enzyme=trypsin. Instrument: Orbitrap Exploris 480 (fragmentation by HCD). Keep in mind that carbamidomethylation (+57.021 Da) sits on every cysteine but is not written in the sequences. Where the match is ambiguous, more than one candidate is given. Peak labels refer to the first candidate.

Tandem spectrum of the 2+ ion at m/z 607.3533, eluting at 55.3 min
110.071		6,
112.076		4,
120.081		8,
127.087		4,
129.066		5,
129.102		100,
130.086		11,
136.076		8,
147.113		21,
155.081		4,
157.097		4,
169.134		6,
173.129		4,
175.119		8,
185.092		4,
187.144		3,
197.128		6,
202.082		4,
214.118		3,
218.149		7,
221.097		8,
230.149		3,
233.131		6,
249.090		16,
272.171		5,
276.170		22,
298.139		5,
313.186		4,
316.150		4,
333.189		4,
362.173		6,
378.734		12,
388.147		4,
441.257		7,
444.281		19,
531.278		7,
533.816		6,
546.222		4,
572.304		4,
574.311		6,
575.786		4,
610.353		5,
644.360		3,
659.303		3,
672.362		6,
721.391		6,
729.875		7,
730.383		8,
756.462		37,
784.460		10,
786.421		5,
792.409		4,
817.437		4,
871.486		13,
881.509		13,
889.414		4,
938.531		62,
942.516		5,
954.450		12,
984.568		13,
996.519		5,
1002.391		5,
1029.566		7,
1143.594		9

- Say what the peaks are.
  m/z 147.113: y1
m/z 218.149: y2
m/z 784.460: y8
m/z 881.509: y9
m/z 441.257: y9²⁺
m/z 938.531: y10
m/z 533.816: y11²⁺
m/z 276.170: b2
m/z 333.189: b3
m/z 129.102: y1-H2O
m/z 130.086: y1-NH3
m/z 120.081: imm(F)

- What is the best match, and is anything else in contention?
  FKGPPIGAEVAK
Chance of being right: 99%
Next best: -